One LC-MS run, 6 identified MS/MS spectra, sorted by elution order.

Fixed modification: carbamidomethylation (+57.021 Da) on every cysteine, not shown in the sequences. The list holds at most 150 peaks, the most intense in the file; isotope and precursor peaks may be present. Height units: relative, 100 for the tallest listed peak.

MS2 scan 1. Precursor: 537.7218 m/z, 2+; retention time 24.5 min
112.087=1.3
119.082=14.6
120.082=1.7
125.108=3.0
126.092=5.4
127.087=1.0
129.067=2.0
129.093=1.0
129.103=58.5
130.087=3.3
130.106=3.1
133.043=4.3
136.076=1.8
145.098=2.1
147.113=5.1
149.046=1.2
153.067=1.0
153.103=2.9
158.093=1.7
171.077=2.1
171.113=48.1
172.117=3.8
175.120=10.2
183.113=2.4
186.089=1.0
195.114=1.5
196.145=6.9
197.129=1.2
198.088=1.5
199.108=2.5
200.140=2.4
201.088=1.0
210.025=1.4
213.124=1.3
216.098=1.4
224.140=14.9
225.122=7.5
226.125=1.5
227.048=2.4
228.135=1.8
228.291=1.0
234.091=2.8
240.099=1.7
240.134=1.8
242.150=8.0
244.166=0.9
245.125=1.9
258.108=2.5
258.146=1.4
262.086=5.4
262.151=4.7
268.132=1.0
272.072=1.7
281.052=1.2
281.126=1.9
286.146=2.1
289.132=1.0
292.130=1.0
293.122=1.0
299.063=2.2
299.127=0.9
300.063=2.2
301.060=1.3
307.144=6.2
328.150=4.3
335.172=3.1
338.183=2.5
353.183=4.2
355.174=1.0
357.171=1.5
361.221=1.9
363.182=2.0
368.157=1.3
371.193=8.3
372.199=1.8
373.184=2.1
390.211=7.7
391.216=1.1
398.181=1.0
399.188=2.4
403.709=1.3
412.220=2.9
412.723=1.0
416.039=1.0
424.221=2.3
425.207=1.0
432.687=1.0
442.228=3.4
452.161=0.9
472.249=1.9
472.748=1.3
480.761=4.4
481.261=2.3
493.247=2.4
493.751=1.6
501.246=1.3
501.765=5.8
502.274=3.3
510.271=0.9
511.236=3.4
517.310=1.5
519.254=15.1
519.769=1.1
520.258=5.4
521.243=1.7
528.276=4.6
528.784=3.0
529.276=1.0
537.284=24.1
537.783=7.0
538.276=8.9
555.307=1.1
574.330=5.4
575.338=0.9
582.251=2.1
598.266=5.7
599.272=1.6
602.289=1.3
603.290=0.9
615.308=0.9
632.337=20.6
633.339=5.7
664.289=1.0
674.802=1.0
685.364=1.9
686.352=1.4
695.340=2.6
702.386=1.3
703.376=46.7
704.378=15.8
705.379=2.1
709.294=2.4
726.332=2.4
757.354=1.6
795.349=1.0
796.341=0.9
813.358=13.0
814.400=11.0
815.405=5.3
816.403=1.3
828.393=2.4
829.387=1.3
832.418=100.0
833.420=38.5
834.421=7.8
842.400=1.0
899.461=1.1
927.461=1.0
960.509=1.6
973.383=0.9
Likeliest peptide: TCSQSGFCK
Assignment confidence: 0.90
Annotated peaks: 129.103 y1-H2O | 813.358 y7 | 307.144 y2 | 598.266 y5 | 262.086 b2 | 147.113 y1 | 133.043 C(cam) immonium | 511.236 y4 | 130.087 y1-NH3 | 130.106 y1-H2O isotope | 234.091 a2 | 726.332 y6 | 709.294 y6-NH3 | 120.082 F immonium | 599.272 y5 isotope | 795.349 y7-H2O | 398.181 y7-H2O++ | 289.132 y2-H2O | 973.383 y8

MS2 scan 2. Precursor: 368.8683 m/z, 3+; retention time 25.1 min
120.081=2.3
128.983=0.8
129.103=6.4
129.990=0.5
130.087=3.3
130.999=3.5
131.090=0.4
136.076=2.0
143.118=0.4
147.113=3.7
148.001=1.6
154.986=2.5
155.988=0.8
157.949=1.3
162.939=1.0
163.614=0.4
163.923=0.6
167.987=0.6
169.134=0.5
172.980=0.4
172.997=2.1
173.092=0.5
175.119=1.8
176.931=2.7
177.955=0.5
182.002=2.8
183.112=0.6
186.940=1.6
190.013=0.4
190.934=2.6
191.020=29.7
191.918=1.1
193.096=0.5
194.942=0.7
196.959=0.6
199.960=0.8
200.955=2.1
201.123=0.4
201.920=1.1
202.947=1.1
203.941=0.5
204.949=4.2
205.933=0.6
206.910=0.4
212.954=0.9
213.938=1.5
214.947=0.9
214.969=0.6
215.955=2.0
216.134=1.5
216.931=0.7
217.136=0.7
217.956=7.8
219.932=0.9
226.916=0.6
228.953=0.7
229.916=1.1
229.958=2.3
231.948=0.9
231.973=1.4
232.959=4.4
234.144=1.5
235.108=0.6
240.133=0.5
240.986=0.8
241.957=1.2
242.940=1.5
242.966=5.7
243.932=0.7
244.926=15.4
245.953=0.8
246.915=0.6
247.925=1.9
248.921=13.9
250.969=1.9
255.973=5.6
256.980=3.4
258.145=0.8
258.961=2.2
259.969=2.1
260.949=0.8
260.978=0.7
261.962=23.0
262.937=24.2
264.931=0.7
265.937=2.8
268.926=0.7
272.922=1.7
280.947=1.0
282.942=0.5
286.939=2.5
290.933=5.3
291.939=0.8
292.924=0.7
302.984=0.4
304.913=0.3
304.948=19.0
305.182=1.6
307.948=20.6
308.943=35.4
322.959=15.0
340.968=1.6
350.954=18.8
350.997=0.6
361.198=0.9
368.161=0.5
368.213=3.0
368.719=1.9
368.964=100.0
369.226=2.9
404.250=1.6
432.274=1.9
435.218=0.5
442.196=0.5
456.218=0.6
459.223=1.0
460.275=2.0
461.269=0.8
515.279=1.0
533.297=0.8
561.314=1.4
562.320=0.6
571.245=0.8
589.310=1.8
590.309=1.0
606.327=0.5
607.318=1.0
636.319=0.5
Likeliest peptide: SKENIEVASK
Assignment confidence: 0.90
Annotated peaks: 129.103 y1-H2O | 147.113 y1 | 130.087 y1-NH3 | 305.182 y3 | 404.250 y4 | 216.134 b2 | 234.144 y2 | 459.223 b4 | 515.279 y5-H2O | 258.145 y5-H2O++ | 533.297 y5 | 442.196 b4-NH3 | 173.092 b3++ | 131.090 y1-NH3 isotope

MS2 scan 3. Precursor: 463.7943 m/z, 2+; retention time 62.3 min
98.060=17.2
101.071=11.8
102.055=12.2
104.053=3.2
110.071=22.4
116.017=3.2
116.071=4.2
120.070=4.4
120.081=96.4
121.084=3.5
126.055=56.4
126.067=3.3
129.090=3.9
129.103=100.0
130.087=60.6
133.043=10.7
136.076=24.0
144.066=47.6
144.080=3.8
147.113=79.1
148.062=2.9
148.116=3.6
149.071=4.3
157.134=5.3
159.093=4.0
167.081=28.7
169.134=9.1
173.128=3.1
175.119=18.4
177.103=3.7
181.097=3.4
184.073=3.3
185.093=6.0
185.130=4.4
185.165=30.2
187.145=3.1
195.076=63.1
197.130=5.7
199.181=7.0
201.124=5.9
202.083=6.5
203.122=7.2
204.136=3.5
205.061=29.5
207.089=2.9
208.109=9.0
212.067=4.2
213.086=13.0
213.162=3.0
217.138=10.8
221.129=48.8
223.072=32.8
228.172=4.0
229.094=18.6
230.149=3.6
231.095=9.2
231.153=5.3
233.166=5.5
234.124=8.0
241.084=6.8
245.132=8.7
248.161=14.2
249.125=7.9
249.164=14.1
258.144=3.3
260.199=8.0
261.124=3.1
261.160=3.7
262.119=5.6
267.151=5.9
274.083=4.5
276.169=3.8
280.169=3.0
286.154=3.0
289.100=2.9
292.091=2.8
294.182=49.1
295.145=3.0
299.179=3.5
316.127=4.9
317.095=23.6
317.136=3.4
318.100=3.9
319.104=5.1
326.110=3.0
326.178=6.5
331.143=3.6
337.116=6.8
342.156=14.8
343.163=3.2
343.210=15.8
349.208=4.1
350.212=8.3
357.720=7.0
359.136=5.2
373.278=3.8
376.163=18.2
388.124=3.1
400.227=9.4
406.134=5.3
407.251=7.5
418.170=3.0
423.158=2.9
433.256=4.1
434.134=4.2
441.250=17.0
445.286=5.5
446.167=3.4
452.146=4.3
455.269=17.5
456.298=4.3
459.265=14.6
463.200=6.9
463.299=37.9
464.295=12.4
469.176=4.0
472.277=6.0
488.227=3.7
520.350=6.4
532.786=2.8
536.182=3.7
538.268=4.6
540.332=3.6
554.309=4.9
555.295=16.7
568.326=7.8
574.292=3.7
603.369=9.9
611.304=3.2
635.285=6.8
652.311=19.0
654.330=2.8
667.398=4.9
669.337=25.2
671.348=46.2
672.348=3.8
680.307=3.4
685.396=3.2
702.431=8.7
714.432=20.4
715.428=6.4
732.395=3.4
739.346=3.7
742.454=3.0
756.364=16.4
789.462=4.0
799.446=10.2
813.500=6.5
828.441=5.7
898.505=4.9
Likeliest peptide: LVGHFLLK
Assignment confidence: 0.99
Annotated peaks: 129.103 y1-H2O | 120.081 F immonium | 147.113 y1 | 130.087 y1-NH3 | 185.165 a2 | 110.071 H immonium | 714.432 y6 | 342.156 internal-GHF | 260.199 y2 | 407.251 y7++ | 357.720 y6++ | 813.500 y7 | 520.350 y4 | 554.309 b5 | 667.398 b6 | 349.208 y6-NH3++ | 373.278 y3 | 148.116 y1 isotope | 121.084 F immonium isotope | 213.162 b2
Likely interfering peptide: TFIMVKPDGVQR/3 at m/z 464.26, with 175.119 y1 | 249.125 b2 | 459.265 y4 | 574.292 y5 | 671.348 y6 | 799.446 y7

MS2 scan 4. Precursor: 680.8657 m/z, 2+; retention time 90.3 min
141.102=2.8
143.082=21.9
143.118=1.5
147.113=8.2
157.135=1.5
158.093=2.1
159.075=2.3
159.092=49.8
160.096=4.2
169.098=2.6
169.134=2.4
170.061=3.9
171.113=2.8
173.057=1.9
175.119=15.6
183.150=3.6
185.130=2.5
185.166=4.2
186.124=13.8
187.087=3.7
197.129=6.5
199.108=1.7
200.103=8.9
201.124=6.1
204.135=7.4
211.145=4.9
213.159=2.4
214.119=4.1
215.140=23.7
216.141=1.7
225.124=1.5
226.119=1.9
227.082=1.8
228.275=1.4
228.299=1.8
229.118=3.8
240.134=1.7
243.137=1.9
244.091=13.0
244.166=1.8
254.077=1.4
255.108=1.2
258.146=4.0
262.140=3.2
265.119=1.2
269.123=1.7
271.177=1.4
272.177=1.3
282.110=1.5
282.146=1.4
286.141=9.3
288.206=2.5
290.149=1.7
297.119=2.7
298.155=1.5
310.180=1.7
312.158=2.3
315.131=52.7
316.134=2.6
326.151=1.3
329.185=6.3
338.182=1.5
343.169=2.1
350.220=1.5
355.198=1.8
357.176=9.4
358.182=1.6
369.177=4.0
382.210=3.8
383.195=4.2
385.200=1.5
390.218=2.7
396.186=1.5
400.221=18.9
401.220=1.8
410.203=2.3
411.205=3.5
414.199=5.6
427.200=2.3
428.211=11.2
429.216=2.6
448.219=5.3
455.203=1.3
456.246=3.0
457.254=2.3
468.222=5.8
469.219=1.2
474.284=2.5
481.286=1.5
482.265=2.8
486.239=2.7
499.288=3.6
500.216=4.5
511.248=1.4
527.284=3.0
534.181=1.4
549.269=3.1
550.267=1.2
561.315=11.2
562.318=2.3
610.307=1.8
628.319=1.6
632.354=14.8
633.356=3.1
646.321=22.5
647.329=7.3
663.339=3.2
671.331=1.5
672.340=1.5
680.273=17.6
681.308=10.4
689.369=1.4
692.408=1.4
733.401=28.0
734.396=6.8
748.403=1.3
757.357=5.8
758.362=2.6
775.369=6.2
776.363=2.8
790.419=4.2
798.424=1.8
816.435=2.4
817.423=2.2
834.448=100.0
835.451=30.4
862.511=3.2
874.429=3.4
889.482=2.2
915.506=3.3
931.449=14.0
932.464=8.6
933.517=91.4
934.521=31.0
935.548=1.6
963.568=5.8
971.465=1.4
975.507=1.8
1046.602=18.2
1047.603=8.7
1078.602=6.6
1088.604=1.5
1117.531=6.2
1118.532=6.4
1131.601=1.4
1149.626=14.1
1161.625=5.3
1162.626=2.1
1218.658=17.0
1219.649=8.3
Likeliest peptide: AAGDIVTTASWLR
Assignment confidence: 0.99
Annotated peaks: 834.448 y7 | 933.517 y8 | 315.131 b4 | 159.092 W immonium | 934.521 y8 isotope | 835.451 y7 isotope | 733.401 y6 | 143.082 b2 | 400.221 a5 | 1046.602 y9 | 1218.658 y11 | 175.119 y1 | 632.354 y5 | 561.315 y4 | 428.211 b5 | 357.176 internal-AGDI | 286.141 internal-GDI | 200.103 b3 | 1047.603 y9 isotope | 201.124 internal-VT | 1161.625 y10 | 185.166 internal-IV-CO | 160.096 W immonium isotope | 229.118 internal-DI | 499.288 a6 | 915.506 y8-H2O | 633.356 y5 isotope | 527.284 b6 | 297.119 b4-H2O | 316.134 b4 isotope | 288.206 y2 | 474.284 y3 | 816.435 y7-H2O | 213.159 internal-IV | 159.075 internal-AS | 410.203 b5-H2O | 562.318 y4 isotope | 817.423 y7-NH3 | 158.093 y1-NH3 | 1162.626 y10 isotope | 173.057 internal-GD | 401.220 a5 isotope | 358.182 internal-AGDI isotope | 271.177 y2-NH3
Likely interfering peptide: EIWGVEPTWDK/2 at m/z 680.33, with 147.113 y1 | 262.140 y2 | 429.216 b3 | 448.219 y3 | 486.239 b4 | 549.269 y4 | 646.321 y5 | 775.369 y6 | 874.429 y7 | 931.449 y8 | 1117.531 y9

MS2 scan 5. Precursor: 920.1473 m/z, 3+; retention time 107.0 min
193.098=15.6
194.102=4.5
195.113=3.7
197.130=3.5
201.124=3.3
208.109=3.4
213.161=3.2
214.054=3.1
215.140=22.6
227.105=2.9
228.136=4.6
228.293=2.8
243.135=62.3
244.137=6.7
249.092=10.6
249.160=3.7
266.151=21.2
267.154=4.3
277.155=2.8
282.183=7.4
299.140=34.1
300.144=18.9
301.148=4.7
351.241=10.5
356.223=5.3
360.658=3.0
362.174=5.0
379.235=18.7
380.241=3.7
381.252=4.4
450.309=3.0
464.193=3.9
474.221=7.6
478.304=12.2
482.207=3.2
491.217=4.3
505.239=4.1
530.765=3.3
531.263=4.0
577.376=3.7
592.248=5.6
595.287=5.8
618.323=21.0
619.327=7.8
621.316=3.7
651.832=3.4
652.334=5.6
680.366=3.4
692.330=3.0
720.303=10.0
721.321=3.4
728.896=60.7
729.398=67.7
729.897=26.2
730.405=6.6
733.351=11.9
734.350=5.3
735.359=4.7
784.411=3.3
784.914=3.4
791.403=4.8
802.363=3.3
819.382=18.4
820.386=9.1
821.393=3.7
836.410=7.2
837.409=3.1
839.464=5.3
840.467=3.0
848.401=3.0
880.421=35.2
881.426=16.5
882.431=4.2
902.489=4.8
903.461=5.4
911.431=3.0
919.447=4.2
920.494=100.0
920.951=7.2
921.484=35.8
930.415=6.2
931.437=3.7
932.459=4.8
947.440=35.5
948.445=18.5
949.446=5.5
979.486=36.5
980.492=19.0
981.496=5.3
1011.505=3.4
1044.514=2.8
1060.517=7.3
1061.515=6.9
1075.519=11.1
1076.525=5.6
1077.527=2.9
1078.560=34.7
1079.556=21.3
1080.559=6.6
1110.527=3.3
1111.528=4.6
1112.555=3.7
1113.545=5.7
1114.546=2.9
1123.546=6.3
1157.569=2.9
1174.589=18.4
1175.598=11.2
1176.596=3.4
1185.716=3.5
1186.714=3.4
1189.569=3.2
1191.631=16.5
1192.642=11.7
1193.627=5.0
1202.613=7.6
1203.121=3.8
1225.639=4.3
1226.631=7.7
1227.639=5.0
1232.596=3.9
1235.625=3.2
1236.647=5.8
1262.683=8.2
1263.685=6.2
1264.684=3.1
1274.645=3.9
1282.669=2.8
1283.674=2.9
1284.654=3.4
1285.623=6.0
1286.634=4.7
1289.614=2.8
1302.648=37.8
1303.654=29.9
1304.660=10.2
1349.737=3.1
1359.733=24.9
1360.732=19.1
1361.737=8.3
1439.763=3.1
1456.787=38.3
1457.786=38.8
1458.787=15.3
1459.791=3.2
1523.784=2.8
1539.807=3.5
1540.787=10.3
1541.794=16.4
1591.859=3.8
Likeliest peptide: LEIPDNHQQVQPPAIVVFDLNTDR
Assignment confidence: 0.99
Annotated peaks: 729.398 y13++ isotope | 243.135 b2 | 728.896 y13++ | 1457.786 y13 isotope | 1456.787 y13 | 1302.648 b11 | 979.486 y8 | 880.421 y7 | 1078.560 y9 | 1303.654 b11 isotope | 729.897 y13++ 2nd isotope | 1359.733 y12 | 215.140 a2 | 1079.556 y9 isotope | 266.151 internal-PPA | 618.323 y5 | 1360.732 y12 isotope | 980.492 y8 isotope | 379.235 internal-PPAI | 1174.589 b10 | 1191.631 y10 | 881.426 y7 isotope | 1458.787 y13 2nd isotope | 478.304 internal-PPAIV | 733.351 y6 | 1192.642 y10 isotope | 1175.598 b10 isotope | 1075.519 b9 | 1304.660 b11 2nd isotope | 1361.737 y12 2nd isotope | 1262.683 y11 | 619.327 y5 isotope | 1226.631 b22-NH3++ | 282.183 internal-PAI | 244.137 b2 isotope | 1080.559 y9 2nd isotope | 730.405 y13++ 3rd isotope | 1263.685 y11 isotope | 1285.623 b11-NH3 | 1076.525 b9 isotope | 592.248 internal-PDNHQ | 356.223 b3 | 734.350 y6 isotope | 981.496 y8 2nd isotope | 362.174 internal-VFD | 1286.634 b11-NH3 isotope | 735.359 y6 2nd isotope | 228.136 internal-QV | 381.252 internal-PAIV | 267.154 internal-PPA isotope | 882.431 y7 2nd isotope | 505.239 y4 | 531.263 y9-NH3++ | 464.193 internal-PDNH | 577.376 internal-PPAIVV | 380.241 internal-PPAI isotope | 195.113 internal-PP | 1284.654 b11-H2O | 680.366 y12++ | 651.832 b11++ | 1176.596 b10 2nd isotope | 213.161 internal-IV | 1459.791 y13 3rd isotope | 1439.763 y13-NH3 | 1264.684 y11 2nd isotope | 1157.569 b10-NH3 | 1077.527 b9 2nd isotope

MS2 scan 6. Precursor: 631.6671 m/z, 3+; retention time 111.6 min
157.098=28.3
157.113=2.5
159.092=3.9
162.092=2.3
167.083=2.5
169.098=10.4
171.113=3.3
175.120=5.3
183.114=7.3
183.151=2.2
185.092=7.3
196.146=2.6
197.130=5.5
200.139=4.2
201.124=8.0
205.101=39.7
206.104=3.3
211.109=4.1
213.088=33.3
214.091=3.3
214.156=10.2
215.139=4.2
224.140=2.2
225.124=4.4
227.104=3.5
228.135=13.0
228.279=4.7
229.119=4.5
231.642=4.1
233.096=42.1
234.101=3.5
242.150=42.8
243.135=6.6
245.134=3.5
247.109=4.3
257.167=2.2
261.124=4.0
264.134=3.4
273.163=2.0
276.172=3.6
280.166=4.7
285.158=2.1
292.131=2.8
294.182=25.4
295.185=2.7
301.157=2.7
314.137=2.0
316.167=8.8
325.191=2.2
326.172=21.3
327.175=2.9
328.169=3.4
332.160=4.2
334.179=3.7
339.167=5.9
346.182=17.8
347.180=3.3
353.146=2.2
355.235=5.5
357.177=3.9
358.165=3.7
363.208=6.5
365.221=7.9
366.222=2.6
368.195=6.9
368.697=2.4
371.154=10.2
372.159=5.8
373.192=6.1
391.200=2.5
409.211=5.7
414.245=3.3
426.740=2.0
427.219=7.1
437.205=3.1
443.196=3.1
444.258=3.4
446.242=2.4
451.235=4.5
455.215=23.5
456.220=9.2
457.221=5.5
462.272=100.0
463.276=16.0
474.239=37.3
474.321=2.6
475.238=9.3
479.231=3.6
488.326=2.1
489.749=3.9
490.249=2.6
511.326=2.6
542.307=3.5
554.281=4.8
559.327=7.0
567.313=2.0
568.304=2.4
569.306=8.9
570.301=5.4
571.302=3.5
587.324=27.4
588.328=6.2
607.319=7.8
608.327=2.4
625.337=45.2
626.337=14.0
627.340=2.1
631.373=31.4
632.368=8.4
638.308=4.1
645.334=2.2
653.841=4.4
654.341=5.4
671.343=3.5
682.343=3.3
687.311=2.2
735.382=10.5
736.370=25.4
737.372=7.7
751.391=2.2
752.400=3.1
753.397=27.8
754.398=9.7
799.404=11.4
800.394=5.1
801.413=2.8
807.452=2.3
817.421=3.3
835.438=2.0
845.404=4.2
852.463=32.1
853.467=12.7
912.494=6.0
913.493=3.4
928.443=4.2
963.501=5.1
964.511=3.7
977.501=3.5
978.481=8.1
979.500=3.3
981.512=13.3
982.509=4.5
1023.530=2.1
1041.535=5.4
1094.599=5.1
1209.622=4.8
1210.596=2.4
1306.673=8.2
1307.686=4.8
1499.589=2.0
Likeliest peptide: TMLQIPDLEVQYPAFK
Assignment confidence: 0.99
Annotated peaks: 462.272 y4 | 625.337 y5 | 242.150 internal-LQ | 233.096 b2 | 205.101 a2 | 474.239 b4 | 213.088 internal-PD | 852.463 y7 | 753.397 y6 | 587.324 b5 | 736.370 y6-NH3 | 294.182 y2 | 455.215 internal-PDLE | 326.172 internal-IPD | 346.182 b3 | 463.276 y4 isotope | 626.337 y5 isotope | 981.512 y8 | 228.135 internal-VQ | 853.467 y7 isotope | 799.404 b7 | 169.098 internal-PA | 214.156 internal-LQ-CO | 754.398 y6 isotope | 475.238 b4 isotope | 456.220 internal-PDLE isotope | 316.167 internal-PAF | 1306.673 y11 | 201.124 internal-DL-CO | 365.221 y3 | 737.372 y6-NH3 isotope | 185.092 internal-PD-CO | 183.114 y3++ | 559.327 a5 | 243.135 internal-LE | 588.328 b5 isotope | 373.192 internal-MLQ | 912.494 b8 | 339.167 internal-EVQ-H2O | 355.235 internal-LQI | 457.221 internal-PDLE 2nd isotope | 570.301 b5-NH3 | 1041.535 b9 | 654.341 y11++ isotope | 1094.599 y9 | 963.501 y8-H2O | 1307.686 y11 isotope | 554.281 internal-PDLEV | 1209.622 y10 | 982.509 y8 isotope | 229.119 internal-DL | 225.124 internal-LE-H2O | 653.841 y11++ | 200.139 internal-VQ-CO | 215.139 internal-LE-CO | 332.160 internal-YPA | 231.642 y4++ | 261.124 internal-YP | 357.177 internal-EVQ | 964.511 y8-H2O isotope | 358.165 internal-DLE | 276.172 y2-H2O | 479.231 internal-YPAF | 234.101 b2 isotope | 571.302 b5-NH3 isotope | 245.134 internal-ML | 264.134 internal-QY-CO | 913.493 b8 isotope | 328.169 b3-H2O | 682.343 internal-PDLEVQ | 214.091 internal-PD isotope | 206.104 a2 isotope | 327.175 internal-IPD isotope | 292.131 internal-QY | 295.185 y2 isotope | 366.222 y3 isotope | 391.200 internal-VQY | 446.242 a4 | 627.340 y5 2nd isotope | 1023.530 b9-H2O | 426.740 y7++ | 835.438 y7-NH3

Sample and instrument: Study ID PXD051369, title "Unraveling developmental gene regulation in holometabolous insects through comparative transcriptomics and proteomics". The sample derives from Bombyx mori. Cryo-milled whole animals lysed in LDS/DTT, short NuPAGE gel run, in-gel trypsin digestion, C18 StageTips; 50 cm C18 nanoLC, Orbitrap Exploris 480, positive mode, top-20 DDA; MaxQuant LFQ. Sample details: material: whole animal; time: pupa, day 3 post-pupation; stage: pupa. Proteins were digested with trypsin. MS/MS on Orbitrap Exploris 480, fragmentation by HCD.